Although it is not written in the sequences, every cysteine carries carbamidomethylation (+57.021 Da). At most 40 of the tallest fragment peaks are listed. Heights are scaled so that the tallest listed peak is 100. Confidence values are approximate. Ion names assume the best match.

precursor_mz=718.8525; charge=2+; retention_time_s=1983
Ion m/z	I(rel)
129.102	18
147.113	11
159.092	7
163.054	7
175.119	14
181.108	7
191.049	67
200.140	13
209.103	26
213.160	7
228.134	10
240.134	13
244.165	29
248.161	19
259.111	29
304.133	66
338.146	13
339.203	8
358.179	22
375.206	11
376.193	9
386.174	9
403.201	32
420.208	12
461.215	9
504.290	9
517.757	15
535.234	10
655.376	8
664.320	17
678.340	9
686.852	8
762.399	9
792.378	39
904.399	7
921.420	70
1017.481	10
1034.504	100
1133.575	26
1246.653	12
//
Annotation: {"175.119": "y1", "376.193": "y3", "504.290": "y4", "664.320": "y5", "792.378": "y6", "921.420": "y7", "461.215": "y7^2", "1034.504": "y8", "517.757": "y8^2", "1133.575": "y9", "1246.653": "y10", "191.049": "b1", "304.133": "b2", "403.201": "b3", "358.179": "y3-18", "904.399": "y7-17", "1017.481": "y8-17", "240.134": "b2-64", "339.203": "b3-64", "163.054": "a1", "375.206": "a3", "686.852": "prec-64^2", "213.160": "internal LV"}
Suggested sequence: (+43.01)-M(+15.99)LVIEQCKNSR (firm)
PTMs: carbamylation on the N-terminus and oxidation on M1 | Formula: C57H101N19O20S2 | Precursor mass error: -0.5 ppm | Backbone bonds with an ion: 9 of 10 | Protein's organism: Homo sapiens | Precursor neutral mass: 1435.690 Da | Order not fixed by the main ion series: N9-S10

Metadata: Source organism: Homo sapiens. Experimental condition: clinical group: histologically normal; time: fetal; material: ovary; extract: basic reversed-phase peptide fractionation; method: basic reversed-phase fractionation, LTQ Orbitrap Elite; fraction: 11. The protease used was trypsin. The fragments were produced by HCD.